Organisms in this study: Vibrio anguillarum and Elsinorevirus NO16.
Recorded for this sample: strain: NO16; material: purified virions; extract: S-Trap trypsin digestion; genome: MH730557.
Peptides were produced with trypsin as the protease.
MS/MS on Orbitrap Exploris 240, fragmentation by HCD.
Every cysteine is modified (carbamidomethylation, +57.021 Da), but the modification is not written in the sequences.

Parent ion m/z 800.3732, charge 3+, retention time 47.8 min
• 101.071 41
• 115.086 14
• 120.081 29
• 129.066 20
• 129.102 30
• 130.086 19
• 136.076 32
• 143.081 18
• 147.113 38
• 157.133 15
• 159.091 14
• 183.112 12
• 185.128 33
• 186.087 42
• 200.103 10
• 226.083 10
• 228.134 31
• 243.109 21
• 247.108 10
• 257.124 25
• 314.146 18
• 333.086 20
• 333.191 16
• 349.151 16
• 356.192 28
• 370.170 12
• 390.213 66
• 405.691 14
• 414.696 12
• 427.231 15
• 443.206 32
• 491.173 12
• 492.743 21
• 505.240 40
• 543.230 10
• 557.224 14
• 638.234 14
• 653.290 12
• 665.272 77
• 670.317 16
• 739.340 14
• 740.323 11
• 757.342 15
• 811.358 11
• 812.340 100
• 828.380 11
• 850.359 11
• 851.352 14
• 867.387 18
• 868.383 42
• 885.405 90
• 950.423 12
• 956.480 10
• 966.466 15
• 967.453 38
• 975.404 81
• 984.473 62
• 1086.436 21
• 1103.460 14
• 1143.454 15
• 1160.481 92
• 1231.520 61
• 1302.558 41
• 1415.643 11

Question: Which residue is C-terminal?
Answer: Lysine, written K.

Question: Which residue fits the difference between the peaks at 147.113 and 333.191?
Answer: It works out to 186.078, which fits tryptophan (W) (residue mass 186.079).

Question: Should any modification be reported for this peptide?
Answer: None to report.

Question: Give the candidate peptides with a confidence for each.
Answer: INQANESAGVLAAGQYFCDGWK
Confidence: 99%

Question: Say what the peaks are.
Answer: 812.340 [y_6]; 1160.481 [y_9]; 885.405 [b_9]; 975.404 [y_7]; 665.272 [y_5]; 390.213 [y_3]; 984.473 [b_10]; 1231.520 [y_10]; 868.383 [b_9-NH3]; 186.087 [internal AN]; 101.071 [Imm-Q]; 1302.558 [y_11]; 505.240 [y_4]; 967.453 [b_10-NH3]; 147.113 [y_1]; 185.128 [internal LA]; 136.076 [Imm-Y]; 228.134 [b_2]; 129.102 [y_1-H2O]; 120.081 [Imm-F]; 356.192 [b_3]; 257.124 [internal AGQ]; 243.109 [internal NQ]; 1086.436 [y_8-NH3]; 129.066 [internal AG]; 333.086 [internal CDG]; 130.086 [y_1-NH3]; 314.146 [internal NQA]; 867.387 [b_9-H2O]; 143.081 [internal AA]; 670.317 [b_6]; 333.191 [y_2]; 349.151 [internal GQY]; 1143.454 [y_9-NH3]; 157.133 [internal LA-CO]; 966.466 [b_10-H2O]; 427.231 [b_4]; 757.342 [b_7]; 1103.460 [y_8]; 739.340 [b_7-H2O]; 159.091 [Imm-W]; 115.086 [internal AA-CO]; 653.290 [b_6-NH3]; 1415.643 [y_12]; 828.380 [b_8]; 811.358 [b_8-NH3]; 740.323 [b_7-NH3]; 543.230 [y_8-H2O++]; 200.103 [internal QA]; 956.480 [a_10]